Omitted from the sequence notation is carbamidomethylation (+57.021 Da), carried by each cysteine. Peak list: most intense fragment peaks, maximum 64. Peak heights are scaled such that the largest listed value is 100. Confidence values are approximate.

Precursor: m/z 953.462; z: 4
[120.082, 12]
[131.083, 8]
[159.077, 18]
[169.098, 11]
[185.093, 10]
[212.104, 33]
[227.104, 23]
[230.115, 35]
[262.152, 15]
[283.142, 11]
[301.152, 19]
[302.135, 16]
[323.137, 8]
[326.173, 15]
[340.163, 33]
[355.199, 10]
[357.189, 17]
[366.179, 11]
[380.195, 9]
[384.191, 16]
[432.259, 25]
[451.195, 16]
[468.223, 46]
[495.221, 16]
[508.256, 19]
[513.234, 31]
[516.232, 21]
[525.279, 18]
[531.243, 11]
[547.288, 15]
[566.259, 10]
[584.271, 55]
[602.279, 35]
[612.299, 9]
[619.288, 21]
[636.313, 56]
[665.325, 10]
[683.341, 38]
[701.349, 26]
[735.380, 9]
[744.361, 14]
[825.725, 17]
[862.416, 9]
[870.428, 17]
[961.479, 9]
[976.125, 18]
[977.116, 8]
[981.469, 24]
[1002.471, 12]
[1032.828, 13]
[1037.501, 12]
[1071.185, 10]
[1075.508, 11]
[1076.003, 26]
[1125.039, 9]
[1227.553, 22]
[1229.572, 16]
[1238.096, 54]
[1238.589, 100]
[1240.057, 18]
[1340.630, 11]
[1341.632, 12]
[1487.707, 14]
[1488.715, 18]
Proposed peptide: SAAATQ(deam)AVPAPNQQPEVFCNQIFINNEWHDAVSR (confidence 0.99)
Mods: deamidation on Q6
Chemical formula: C166H248N48O54S
Cleavages seen: 17 of 33
Protein's organism: Homo sapiens
Order not shown by the fragments: S1-A2, T5-Q6, P9-A10, P11-Q14, P15-E16, F18-I22, N25-E27, W28-H29, A31-V32, S33-R34
Fragment annotation:
F immonium	120.082
a2	131.083
b2	159.077
PA internal	169.098
b3-H2O	212.104
PE internal	227.104
b3	230.115
y2	262.152
b4-H2O	283.142
b4	301.152
ATQ(deam) internal	302.135
PEV internal	326.173
PNQ internal	340.163
PAPN internal	380.195
b5-H2O	384.191
y4	432.259
PNQQ internal	468.223
PAPNQ internal	508.256
b6-H2O	513.234
b6	531.243
y5	547.288
b7-H2O	584.271
b7	602.279
PAPNQQ internal	636.313
b8-H2O	683.341
b8	701.349
y12++	744.361
y20+++	825.725
y7	870.428
y24+++	981.469
y26+++	1037.501
y17++	1075.508
y17++ M+1	1076.003
y18++	1125.039
y10	1227.553
y20-NH3++	1229.572
y20++	1238.096
y20++ M+1	1238.589
y11	1340.630
y11 M+1	1341.632
y12	1487.707
y12 M+1	1488.715

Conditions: The sample was obtained from Homo sapiens. Experimental condition: method: Q Exactive, LC-MS/MS. Ions fragmented via HCD.